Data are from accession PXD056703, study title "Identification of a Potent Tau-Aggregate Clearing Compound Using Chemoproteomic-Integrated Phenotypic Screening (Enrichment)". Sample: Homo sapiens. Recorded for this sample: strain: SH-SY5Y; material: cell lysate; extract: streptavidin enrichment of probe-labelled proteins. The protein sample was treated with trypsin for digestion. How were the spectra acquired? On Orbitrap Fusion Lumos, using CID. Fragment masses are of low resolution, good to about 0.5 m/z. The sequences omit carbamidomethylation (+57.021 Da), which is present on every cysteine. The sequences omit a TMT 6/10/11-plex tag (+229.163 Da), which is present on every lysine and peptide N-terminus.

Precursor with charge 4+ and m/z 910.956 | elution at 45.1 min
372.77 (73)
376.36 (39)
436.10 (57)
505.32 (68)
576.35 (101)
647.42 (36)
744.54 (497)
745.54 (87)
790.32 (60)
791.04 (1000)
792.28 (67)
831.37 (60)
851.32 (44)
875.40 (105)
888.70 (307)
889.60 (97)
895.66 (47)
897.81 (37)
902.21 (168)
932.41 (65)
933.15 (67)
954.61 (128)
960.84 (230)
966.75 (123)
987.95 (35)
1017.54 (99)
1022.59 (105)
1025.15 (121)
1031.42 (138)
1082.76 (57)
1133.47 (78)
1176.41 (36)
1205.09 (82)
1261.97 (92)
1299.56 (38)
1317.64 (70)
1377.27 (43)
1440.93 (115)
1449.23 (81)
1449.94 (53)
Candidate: ESSTESSQSAKPVSGQDTSGNTEGSPAAEK (confidence 99%)
Molecular formula: C140[13C]12H249N38[15N]3O61
Bond coverage: 14 of 29
Precursor neutral mass: 3639.795 Da
Peak identities:
372.77	y5^2
376.36	y1
576.35	y3
647.42	y4
744.54	y5
745.54	y5 M+1
791.04	b11^2
831.37	y6
902.21	y23^3
933.15	y17^2
1017.54	y8
1025.15	b16^2
1082.76	b17^2
1205.09	b20^2
1261.97	b21^2
1377.27	b23^2
1449.23	b25^2